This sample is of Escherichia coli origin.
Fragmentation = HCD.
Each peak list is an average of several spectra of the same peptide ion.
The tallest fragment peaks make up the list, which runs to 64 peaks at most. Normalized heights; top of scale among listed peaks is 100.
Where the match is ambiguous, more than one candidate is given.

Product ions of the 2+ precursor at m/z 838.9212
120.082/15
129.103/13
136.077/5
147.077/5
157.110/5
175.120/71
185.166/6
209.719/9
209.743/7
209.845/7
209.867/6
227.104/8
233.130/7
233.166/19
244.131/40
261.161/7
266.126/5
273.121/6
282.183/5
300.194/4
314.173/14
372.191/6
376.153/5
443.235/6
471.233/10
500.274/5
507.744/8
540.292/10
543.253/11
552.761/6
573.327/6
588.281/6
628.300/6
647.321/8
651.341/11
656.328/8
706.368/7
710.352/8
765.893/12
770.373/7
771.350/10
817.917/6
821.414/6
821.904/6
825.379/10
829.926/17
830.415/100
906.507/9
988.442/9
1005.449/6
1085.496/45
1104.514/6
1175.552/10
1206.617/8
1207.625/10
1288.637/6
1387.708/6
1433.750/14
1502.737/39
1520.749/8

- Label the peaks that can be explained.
  120.082  imm F
157.110  y1-H2O
175.120  y1
273.121  y2-NH3
372.191  y3-NH3
443.235  a4
471.233  b4
552.761  b10²⁺
588.281  b11²⁺
771.350  b7
829.926  precursor-H2O²⁺
830.415  precursor-NH3²⁺
906.507  y8
1005.449  b9
1104.514  b10
1175.552  b11
1206.617  y11
1207.625  y11 M+1
1288.637  b12
1387.708  b13
1502.737  b14
1520.749  y14

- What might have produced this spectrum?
  RANENGESFVALVDR (confident)

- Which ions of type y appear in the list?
  y1, y8, y11 and y14.

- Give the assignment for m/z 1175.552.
  The signal at m/z 1175.552 corresponds to b11, namely the first 11 residues (RANENGESFVA), charge 1+.